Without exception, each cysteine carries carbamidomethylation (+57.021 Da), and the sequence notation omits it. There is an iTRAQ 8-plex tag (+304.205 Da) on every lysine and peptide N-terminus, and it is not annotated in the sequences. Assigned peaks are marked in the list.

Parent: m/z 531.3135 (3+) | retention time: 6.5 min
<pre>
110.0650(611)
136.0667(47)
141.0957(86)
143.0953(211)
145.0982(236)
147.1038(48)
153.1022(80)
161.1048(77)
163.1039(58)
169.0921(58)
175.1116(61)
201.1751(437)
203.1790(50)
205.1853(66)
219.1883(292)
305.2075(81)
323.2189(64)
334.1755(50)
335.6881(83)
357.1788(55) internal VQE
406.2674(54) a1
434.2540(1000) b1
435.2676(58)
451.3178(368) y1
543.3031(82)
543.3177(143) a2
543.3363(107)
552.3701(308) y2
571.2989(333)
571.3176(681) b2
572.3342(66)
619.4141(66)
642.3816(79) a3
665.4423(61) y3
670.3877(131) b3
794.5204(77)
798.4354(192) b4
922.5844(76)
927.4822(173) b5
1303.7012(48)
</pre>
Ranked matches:
* EHVQELTK, 0.99
Formula: C56[13C]14H118N18[15N]2O21
Theoretical neutral mass: 1590.9191 Da
Mass error: -0.3 ppm
Intensity explained: 47%
Bond coverage: 7 of 7
Measured neutral mass: 1590.919 Da

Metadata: Sample organism: Arachis hypogaea. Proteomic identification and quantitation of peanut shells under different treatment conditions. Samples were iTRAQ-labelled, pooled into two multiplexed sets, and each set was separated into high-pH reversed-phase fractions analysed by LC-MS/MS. Conditions of this sample: run type: fraction series; material: shell; extract: high-pH reversed-phase peptide fraction; itraq channels: mixed treatment conditions. Cleavage enzyme: trypsin. The experiment used TripleTOF 5600 as its mass spectrometer.